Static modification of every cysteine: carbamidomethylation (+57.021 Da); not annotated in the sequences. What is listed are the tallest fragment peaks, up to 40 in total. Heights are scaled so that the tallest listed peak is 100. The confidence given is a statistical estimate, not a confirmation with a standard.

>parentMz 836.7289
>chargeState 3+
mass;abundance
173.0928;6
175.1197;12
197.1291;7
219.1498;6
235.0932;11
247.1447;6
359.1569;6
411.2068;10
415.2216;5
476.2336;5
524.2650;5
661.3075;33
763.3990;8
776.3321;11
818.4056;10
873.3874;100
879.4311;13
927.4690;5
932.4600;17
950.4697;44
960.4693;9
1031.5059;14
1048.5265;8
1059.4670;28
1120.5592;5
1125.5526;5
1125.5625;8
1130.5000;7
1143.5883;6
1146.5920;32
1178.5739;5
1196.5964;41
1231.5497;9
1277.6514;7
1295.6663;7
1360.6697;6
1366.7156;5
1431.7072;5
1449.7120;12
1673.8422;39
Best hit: AAALAEHGGTAPVMTAWPDGGAWDR (prob. 99%)
Molecular formula: C110H162N32O34S | Error: -0.1 ppm | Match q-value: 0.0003 | Source protein: Tyrocidine synthase 1 (tycA, A0ABY3ZDH1) | Taxon: Streptomyces rimosus | Precursor neutral mass: 2507.165 Da
Interpreted peaks: 873.3874 y8, 950.4697 b11, 661.3075 y6, 1146.5920 b13, 1059.4670 y9, 932.4600 b11-H2O, 879.4311 b10, 1449.7120 b16, 175.1197 y1, 776.3321 y7, 818.4056 b17²⁺, 1231.5497 y11, 1130.5000 y10, 197.1291 internal-PV, 173.0928 internal-TA, 1360.6697 b15-H2O, 524.2650 b12²⁺, 1431.7072 b16-H2O

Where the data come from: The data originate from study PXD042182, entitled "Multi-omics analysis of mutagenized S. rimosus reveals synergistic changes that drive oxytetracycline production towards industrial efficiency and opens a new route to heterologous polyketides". Sample source (organism): Streptomyces rimosus subsp. rimosus. Experimental condition: material: cells. Proteins were cut into peptides with trypsin. Mass spectrometer: Q Exactive HF. Fragment m/z values are singly charged equivalents where a charge could be assigned, and as recorded otherwise.